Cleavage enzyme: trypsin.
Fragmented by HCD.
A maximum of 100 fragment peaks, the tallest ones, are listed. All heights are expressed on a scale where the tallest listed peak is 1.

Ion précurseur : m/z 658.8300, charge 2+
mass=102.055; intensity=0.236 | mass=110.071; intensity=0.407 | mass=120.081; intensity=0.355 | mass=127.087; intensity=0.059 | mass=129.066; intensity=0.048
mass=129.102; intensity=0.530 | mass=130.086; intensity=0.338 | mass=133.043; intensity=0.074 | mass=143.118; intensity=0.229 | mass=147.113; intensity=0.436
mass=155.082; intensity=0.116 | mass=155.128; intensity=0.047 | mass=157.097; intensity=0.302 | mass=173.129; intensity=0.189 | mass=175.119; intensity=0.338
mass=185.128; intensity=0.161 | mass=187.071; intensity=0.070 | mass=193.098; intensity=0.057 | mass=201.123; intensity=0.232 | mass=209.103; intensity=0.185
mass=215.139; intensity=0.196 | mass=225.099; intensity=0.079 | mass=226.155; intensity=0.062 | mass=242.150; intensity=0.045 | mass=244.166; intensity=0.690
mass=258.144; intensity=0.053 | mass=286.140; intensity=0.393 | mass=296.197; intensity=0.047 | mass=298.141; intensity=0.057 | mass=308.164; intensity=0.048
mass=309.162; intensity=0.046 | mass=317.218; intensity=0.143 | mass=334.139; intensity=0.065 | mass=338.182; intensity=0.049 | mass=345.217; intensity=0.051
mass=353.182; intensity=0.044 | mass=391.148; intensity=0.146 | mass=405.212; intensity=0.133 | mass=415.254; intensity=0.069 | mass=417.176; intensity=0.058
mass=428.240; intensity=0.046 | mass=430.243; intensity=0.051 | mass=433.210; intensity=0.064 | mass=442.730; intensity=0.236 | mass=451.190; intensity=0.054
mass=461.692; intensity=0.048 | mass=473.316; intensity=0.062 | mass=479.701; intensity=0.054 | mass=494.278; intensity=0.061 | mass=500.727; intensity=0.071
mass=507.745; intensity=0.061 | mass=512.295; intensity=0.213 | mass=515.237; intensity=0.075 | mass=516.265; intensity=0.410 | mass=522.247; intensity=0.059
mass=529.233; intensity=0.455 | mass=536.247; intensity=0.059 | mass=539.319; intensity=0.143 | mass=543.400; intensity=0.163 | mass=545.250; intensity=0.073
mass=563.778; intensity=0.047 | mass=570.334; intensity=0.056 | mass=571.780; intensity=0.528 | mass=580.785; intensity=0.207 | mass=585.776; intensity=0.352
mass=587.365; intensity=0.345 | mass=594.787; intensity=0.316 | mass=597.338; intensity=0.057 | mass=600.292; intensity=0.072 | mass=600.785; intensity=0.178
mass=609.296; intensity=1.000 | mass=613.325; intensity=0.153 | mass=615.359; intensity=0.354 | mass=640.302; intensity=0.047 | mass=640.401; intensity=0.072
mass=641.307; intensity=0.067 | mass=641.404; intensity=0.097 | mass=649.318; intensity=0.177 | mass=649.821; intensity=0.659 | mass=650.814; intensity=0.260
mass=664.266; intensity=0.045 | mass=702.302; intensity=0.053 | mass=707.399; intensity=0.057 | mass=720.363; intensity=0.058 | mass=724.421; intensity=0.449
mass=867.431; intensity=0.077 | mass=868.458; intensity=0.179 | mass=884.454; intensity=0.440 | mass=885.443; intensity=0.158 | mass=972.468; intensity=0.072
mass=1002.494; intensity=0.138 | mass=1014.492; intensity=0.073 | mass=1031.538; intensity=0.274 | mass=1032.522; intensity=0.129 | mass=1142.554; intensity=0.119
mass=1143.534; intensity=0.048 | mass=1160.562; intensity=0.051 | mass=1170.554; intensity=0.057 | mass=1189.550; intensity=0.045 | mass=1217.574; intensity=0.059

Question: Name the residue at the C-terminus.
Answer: K = lysine.

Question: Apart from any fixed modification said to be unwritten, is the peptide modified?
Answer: Yes, namely carbamidomethylation on C5.

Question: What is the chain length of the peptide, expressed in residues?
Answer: A total of 11 residues.

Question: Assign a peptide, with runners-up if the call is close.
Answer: VGEFC(cam)HNRGIK (confidence 0.99)

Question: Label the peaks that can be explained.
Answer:
y1	147.11
y3	317.22
y4	473.32
y5	587.37
y6	724.42
y7	884.45
y7++	442.73
y8++	516.27
y9	1160.56
y9++	580.79
y10	1217.57
y10++	609.30
b2	157.10
b3	286.14
b4	433.21
b8++	500.73
b9++	529.23
b10	1170.55
b10++	585.78
y1-NH3	130.09
y5-NH3	570.33
y6-NH3	707.40
y7-NH3	867.43
y8-NH3	1014.49
y8-NH3++	507.75
y9-H2O	1142.55
y9-NH3	1143.53
y9-H2O++	571.78
y10-H2O++	600.29
y10-NH3++	600.79
a2	129.10
a3	258.14
a4	405.21
p-H2O++	649.82
internal-GE	187.07
internal-GEF	334.14
imm(E)	102.06
imm(H)	110.07
imm(F)	120.08
imm(C(cam))	133.04

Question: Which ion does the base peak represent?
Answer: Peak at m/z 609.296, assigned y10++: the last 10 residues (GEFCHNRGIK), charge 2+.

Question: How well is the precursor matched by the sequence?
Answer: Using the theoretical m/z of 658.8300, one obtains an error of -0.1 ppm.

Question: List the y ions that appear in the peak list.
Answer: y1, y3, y4, y5, y6, y7, y8, y9 and y10.